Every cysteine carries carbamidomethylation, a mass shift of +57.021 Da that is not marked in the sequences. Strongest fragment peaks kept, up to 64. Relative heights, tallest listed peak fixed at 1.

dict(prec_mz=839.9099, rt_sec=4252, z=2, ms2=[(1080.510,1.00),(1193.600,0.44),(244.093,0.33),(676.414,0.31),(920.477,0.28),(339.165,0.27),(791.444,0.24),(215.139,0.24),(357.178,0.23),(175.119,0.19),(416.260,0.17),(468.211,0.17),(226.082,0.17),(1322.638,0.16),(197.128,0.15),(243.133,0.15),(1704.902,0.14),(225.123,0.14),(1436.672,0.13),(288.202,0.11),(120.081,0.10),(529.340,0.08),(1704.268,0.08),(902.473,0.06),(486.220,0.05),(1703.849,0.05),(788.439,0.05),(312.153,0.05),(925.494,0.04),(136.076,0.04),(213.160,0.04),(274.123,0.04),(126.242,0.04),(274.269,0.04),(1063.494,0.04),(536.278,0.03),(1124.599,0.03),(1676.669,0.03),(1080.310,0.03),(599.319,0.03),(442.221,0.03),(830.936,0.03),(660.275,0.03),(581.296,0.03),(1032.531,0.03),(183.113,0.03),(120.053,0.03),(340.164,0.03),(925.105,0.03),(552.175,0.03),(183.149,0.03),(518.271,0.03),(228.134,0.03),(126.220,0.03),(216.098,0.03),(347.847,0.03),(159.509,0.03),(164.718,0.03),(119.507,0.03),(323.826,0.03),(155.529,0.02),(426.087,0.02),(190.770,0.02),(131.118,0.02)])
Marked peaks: 1080.510 y8, 1193.600 y9, 244.093 internal-NE, 676.414 y5, 920.477 y7, 339.165 b3-H2O, 791.444 y6, 215.139 a2, 357.178 b3, 175.119 y1, 416.260 y3, 468.211 b4-H2O, 226.082 internal-NE-H2O, 1322.638 y10, 243.133 b2, 225.123 b2-H2O, 1436.672 y11, 288.202 y2, 120.081 Imm-F, 529.340 y4, 902.473 y7-H2O, 486.220 b4, 274.123 internal-LC, 1063.494 y8-NH3, 581.296 b5-H2O, 552.175 internal-CEDF, 228.134 internal-LN, 216.098 internal-NE-CO
Leading candidate: ELNELCEDFLQLR
Confidence: very high
Could also be: -
PTMs: only the fixed ones | Chemical formula: C72H115N19O25S | Explained intensity: 78% | Bonds covered: 11 of 12 | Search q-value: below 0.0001 | Order not shown by the fragments: E1-L2

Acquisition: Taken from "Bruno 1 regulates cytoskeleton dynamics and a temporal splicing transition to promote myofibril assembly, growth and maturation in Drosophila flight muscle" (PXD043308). Biological source: Drosophila melanogaster. For digestion, trypsin was used. Spectra were recorded on Q Exactive HF using HCD fragmentation.